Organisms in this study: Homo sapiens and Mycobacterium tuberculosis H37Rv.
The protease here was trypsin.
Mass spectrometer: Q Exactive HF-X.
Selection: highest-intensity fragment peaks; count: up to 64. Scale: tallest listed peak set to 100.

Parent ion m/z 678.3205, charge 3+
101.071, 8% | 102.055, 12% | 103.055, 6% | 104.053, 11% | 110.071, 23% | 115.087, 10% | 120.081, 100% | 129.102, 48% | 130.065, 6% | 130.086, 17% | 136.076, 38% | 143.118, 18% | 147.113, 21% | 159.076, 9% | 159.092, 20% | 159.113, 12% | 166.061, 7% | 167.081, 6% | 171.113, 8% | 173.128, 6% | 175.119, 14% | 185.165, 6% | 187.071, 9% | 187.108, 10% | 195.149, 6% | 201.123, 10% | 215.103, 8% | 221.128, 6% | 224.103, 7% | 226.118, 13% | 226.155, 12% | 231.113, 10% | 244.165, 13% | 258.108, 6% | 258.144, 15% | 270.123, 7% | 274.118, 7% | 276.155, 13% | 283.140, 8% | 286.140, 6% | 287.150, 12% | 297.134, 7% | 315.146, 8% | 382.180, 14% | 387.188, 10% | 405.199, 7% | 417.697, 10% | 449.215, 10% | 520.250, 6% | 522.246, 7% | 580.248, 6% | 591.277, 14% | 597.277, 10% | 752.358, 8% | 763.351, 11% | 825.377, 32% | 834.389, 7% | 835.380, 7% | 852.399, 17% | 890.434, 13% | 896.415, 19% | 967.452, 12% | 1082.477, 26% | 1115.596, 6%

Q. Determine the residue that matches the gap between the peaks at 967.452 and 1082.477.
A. The gap is 115.025, which matches aspartate (D), residue mass 115.027.

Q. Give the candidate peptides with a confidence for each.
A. QWPQGPSAVDAAFSWEEK (confidence 0.99)

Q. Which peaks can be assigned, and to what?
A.
* 147.113 = y(1)
* 276.155 = y(2)
* 405.199 = y(3)
* 591.277 = y(4)
* 825.377 = y(6)
* 896.415 = y(7)
* 967.452 = y(8)
* 1082.477 = y(9)
* 315.146 = b(2)
* 597.277 = b(5)
* 852.399 = b(8)
* 129.102 = y(1)-18
* 130.086 = y(1)-17
* 258.144 = y(2)-18
* 387.188 = y(3)-18
* 297.134 = b(2)-18
* 522.246 = b(4)-18
* 580.248 = b(5)-17
* 763.351 = b(7)-18
* 834.389 = b(8)-18
* 835.380 = b(8)-17
* 101.071 = a(1)
* 287.150 = a(2)
* 143.118 = int. AV-28
* 159.076 = int. SA
* 171.113 = int. AV
* 187.071 = int. DA
* 187.108 = int. VD-28
* 215.103 = int. VD
* 226.118 = int. PQ
* 258.108 = int. DAA
* 274.118 = int. SW
* 283.140 = int. PQG
* 286.140 = int. AVD
* 102.055 = imm. E
* 120.081 = imm. F
* 159.092 = imm. W

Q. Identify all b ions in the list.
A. b2, b5 and b8.